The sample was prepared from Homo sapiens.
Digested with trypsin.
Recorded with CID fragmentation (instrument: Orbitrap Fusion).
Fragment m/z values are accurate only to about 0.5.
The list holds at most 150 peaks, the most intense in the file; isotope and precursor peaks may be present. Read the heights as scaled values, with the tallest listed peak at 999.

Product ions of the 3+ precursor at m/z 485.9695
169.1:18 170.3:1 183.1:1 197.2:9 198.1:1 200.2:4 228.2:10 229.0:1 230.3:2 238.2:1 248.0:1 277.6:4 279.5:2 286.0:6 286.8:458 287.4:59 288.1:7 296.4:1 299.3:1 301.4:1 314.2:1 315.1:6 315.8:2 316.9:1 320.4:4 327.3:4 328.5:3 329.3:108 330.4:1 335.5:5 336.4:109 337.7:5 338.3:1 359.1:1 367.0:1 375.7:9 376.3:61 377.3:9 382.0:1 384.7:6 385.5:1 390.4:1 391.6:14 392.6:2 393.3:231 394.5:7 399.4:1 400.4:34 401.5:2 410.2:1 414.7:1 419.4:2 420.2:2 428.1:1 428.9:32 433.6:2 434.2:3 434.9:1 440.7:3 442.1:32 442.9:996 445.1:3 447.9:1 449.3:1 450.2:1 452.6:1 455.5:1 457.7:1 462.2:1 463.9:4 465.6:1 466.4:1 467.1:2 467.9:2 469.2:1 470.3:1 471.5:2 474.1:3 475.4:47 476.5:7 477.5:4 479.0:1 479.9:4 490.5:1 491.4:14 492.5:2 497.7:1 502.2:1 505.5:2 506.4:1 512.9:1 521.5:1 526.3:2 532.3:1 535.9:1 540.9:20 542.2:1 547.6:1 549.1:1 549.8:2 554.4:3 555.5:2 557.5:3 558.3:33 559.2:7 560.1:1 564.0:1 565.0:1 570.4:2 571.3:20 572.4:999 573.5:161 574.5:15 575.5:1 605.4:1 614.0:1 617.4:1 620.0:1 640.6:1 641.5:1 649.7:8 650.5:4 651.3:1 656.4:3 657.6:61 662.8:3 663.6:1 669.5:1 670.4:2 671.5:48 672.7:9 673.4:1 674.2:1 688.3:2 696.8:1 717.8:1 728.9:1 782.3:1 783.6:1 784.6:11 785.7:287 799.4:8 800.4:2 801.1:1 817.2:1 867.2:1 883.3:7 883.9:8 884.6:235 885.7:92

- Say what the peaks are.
  m/z 376.3: y1 +K[TMT6plex]
m/z 475.4: y2 +V
m/z 572.4: y3 +P
m/z 286.8: y3(2+)
m/z 671.5: y4 +V
m/z 336.4: y4(2+)
m/z 400.4: y5(2+) +Q
m/z 558.3: b3 +[TMT6plex]-EQA
m/z 657.6: b4 +V
m/z 329.3: b4(2+)
m/z 393.3: b5(2+) +Q
m/z 884.6: b6 +V
m/z 442.9: b6(2+)
m/z 377.3: y1 iso1
m/z 476.5: y2 iso1
m/z 559.2: b3 iso1
m/z 573.5: y3 iso1
m/z 672.7: y4 iso1
m/z 885.7: b6 iso1

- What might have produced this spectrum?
  1. [TMT6plex]-EQAVQVPVK[TMT6plex] - almost certain, 99%

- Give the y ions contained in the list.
  y1, y2, y3, y4 and y5.